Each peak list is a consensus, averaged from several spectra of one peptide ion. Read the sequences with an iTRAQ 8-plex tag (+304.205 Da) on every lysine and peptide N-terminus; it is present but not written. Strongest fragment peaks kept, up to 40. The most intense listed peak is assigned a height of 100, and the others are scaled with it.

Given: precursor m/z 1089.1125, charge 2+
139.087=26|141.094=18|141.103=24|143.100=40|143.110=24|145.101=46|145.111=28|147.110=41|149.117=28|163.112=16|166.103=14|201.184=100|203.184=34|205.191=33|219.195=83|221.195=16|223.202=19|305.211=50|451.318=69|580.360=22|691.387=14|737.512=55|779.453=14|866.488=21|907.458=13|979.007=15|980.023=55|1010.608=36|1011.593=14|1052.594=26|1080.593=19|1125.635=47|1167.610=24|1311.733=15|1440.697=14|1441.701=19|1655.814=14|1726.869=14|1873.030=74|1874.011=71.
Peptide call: KSADDSVSAQEK (0.99)
Bond coverage: 7 of 11
Source protein: Translation initiation factor IF-2 (infB, P0A705)
Location: 31-42
Protein's organism: Escherichia coli
Matched peaks: y1 at 451.318 | y2 at 580.360 | y4 at 779.453 | y5 at 866.488 | y7 at 1052.594 | y8 at 1167.610 | y11 at 1440.697 | b1 at 737.512 | b4 at 1010.608 | b5 at 1125.635 | b7 at 1311.733 | y3-NH3 at 691.387 | precursor-NH3²⁺ at 1080.593 | whole tag at 305.211 | y11+i at 1441.701

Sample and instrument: The sample was taken from Escherichia coli. MS2 fragmentation method: HCD.